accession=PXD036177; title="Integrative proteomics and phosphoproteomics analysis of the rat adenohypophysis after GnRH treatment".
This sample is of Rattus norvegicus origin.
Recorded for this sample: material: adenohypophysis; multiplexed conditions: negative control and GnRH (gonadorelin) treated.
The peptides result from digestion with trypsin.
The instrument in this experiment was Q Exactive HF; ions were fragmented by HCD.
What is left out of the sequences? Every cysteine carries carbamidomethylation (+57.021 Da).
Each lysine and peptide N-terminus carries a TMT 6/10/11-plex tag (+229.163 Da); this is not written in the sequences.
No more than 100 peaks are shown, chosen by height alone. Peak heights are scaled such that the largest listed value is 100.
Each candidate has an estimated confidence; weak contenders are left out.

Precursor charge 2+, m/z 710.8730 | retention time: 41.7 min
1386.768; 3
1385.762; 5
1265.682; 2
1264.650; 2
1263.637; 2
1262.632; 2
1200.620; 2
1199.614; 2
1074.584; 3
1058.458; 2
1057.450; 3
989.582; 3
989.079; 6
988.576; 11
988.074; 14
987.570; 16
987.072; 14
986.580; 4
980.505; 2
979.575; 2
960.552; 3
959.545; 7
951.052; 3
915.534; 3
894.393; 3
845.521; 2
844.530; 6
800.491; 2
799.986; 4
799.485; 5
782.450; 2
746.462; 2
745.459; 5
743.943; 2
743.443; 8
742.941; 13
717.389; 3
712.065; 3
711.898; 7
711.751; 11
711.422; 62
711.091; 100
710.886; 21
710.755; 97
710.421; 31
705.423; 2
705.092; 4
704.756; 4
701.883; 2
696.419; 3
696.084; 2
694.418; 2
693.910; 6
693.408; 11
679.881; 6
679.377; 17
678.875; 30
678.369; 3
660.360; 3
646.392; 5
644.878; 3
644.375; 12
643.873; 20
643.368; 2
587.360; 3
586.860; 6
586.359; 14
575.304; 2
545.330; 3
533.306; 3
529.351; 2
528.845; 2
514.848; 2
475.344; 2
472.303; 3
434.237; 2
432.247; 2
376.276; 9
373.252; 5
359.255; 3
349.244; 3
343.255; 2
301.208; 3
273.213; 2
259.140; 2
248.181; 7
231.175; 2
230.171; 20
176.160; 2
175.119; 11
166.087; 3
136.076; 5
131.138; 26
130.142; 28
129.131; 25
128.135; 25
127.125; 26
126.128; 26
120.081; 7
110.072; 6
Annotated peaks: 120.081 (imm. F), 126.128 (reporter), 127.125 (reporter), 128.135 (reporter), 129.131 (reporter), 130.142 (reporter), 131.138 (reporter), 230.171 (cleaved tag), 231.175 (cleaved tag iso1), 349.244 (a1), 359.255 (y1-NH3), 376.276 (y1), 575.304 (b3-CH4SO), 678.875 (parent-CH4SO++), 679.377 (parent-CH4SO++ iso1), 679.881 (parent-CH4SO++ iso2), 782.450 (y4), 980.505 (y6-CH4SO)
Possible sequences:
* FM[Oxidation]DFVCK | fairly high, 90%
Monoisotopic mass: 1419.7296 Da
Mass error: +1.3 ppm
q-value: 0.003
Precursor neutral mass: 1419.731 Da
Probably mixed in: MALDGQNIYNACCTLR/3 at m/z 710.34, with 175.119 (y1), 432.247 (b2), 545.330 (b3), 660.360 (b4), 894.393 (y7), 1057.450 (y8)